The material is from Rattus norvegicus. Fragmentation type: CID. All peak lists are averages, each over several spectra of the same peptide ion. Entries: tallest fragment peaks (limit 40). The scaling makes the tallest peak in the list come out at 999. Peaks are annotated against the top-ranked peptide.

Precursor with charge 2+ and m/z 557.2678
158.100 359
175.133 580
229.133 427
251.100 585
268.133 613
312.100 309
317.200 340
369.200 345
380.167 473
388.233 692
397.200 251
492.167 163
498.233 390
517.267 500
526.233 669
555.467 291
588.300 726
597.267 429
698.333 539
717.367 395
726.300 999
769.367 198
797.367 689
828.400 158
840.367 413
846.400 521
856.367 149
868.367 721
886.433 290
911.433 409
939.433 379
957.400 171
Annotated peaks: {"y3": 317.200, "y4": 388.233, "y5": 517.267, "y6": 588.300, "y7": 717.367, "y8": 846.400, "b2": 268.133, "b3": 397.200, "b4": 526.233, "b5": 597.267, "b6": 726.300, "b7": 797.367, "b8": 868.367, "b9": 939.433, "y2-NH3": 229.133, "y8-H2O": 828.400, "b3-NH3": 380.167, "a3": 369.200, "a4": 498.233, "a9": 911.433}
Top candidate: Q[-17.0265]REEAEAAAR
Probability: 99%
Next best: none
Modifications: cyclisation to pyroglutamate on Q1
Elemental formula: C44H72N16O18
Calculated mass: 1112.5210 Da
Taxon: Rattus norvegicus